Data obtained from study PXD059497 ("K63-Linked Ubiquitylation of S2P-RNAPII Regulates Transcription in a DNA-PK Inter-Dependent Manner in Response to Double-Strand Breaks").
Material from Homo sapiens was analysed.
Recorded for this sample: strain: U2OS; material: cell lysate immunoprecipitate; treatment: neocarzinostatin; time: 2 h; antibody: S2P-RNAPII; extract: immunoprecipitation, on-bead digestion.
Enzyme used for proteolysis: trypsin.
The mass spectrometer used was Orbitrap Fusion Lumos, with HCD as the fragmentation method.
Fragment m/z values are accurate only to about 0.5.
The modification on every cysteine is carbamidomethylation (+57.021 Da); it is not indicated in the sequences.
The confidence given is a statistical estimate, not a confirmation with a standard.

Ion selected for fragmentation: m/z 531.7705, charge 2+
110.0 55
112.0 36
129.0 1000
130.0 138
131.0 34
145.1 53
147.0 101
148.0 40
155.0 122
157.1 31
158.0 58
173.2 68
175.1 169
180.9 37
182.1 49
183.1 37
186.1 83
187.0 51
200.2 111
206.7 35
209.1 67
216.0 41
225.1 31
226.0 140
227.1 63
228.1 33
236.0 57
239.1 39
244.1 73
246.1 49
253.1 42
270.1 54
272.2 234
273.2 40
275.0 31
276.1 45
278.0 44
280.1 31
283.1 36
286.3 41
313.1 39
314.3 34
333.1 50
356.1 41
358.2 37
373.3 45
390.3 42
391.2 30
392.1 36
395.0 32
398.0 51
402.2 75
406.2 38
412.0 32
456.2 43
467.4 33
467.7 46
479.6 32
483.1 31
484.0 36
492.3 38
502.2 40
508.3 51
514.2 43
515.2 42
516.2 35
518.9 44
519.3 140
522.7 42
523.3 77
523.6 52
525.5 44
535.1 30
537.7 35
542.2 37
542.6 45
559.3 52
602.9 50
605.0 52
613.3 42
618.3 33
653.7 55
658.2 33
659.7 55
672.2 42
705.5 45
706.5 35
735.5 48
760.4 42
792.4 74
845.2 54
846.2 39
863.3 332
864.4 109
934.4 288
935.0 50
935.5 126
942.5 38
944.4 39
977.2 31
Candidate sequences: {"KAASWESQR": 0.99}
Mods: none
Share of listed intensity explained: 21%
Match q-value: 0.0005
From protein: Transcription termination factor 1 (TTF1, Q15361)
Location: 174-182
Organism: Homo sapiens
Neutral mass: 1061.526 Da
Fragment annotation:
| m/z | ion |
|---|---|
| 175.1 | y1 |
| 390.3 | y3 |
| 519.3 | y4 |
| 792.4 | y6 |
| 863.3 | y7 |
| 934.4 | y8 |
| 200.2 | b2 |
| 358.2 | b4 |
| 760.4 | b7 |
| 182.1 | b2-H2O |
| 253.1 | b3-H2O |
| 864.4 | y7 isotope |